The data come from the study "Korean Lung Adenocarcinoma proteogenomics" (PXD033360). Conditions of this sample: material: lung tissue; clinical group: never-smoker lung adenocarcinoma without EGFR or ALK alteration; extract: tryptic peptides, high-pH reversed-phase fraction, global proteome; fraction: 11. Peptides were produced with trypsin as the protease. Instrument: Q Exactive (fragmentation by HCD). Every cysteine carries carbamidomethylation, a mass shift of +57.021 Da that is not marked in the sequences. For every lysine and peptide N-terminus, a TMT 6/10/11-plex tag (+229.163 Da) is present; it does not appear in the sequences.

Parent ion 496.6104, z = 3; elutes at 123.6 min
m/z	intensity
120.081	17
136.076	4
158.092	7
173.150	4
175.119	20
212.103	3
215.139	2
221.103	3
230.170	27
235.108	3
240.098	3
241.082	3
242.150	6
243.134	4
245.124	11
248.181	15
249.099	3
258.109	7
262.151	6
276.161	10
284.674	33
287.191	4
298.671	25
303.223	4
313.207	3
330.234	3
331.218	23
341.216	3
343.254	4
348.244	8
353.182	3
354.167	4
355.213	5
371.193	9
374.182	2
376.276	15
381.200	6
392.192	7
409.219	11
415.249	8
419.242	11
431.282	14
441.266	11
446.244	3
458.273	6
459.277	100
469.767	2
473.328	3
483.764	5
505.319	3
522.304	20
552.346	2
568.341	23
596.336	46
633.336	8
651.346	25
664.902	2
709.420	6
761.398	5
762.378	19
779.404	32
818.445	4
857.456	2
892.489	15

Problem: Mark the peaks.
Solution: 175.12: y1 | 262.15: y2 | 409.22: y3 | 522.30: y4 | 651.35: y5 | 779.40: y6 | 892.49: y7 | 331.22: b1 | 459.28: b2 | 596.34: b3 | 298.67: b3^2 | 709.42: b4 | 355.21: b4^2 | 419.24: b5^2 | 483.76: b6^2 | 158.09: y1-NH3 | 245.12: y2-NH3 | 392.19: y3-NH3 | 633.34: y5-H2O | 761.40: y6-H2O | 762.38: y6-NH3 | 381.20: y6-H2O^2 | 441.27: b2-H2O | 303.22: a1 | 431.28: a2 | 568.34: a3 | 215.14: internal EL-CO | 235.11: internal FS | 240.10: internal QE-H2O | 242.15: internal LQ | 243.13: internal EL | 258.11: internal QE | 353.18: internal LQE-H2O | 371.19: internal LQE | 120.08: immonium F | 230.17: cleaved tag

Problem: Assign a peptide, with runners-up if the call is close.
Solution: TQHLQELFSR (prob. 99%)